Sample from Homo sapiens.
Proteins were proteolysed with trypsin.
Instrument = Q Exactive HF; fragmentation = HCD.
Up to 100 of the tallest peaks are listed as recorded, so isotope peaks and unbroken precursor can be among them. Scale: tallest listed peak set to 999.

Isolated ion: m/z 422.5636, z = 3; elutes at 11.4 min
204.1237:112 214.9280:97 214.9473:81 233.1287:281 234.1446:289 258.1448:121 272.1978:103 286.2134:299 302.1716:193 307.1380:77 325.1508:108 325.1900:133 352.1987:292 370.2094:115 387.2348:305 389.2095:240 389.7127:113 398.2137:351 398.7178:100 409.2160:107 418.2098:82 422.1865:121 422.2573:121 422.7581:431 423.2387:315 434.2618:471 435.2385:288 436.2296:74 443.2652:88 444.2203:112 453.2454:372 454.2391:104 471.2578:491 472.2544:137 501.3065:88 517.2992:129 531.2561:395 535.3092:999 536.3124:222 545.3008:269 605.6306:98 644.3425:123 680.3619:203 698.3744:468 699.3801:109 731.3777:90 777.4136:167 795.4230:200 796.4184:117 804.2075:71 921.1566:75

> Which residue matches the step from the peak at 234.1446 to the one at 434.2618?
They sit 200.1172 apart, and that matches lysine (K) with lactylation (residue mass 200.1161).

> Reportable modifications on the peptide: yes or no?
Yes, as follows: lactylation on K9.

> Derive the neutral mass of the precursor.
(m/z − 1.00728) × 3 = 1264.669 Da.

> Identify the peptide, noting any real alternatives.
- KGPSTPYTK[Lactyl]SK [90%]

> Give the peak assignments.
y2 at 234.14; internal-TK[Lactyl] at 302.17; b4-18 at 352.20; b4 at 370.21; y6-18(2+) at 389.21; y6-18(2+) M+1 at 389.71; y6(2+) at 398.21; y6(2+) M+1 at 398.72; y3 at 434.26; a5 at 443.27; b5-18 at 453.25; b5 at 471.26; y4-18 at 517.30; y4 at 535.31; y4 M+1 at 536.31; y5-18 at 680.36; y5 at 698.37; y5 M+1 at 699.38; b7 at 731.38; y6-18 at 777.41; y6 at 795.42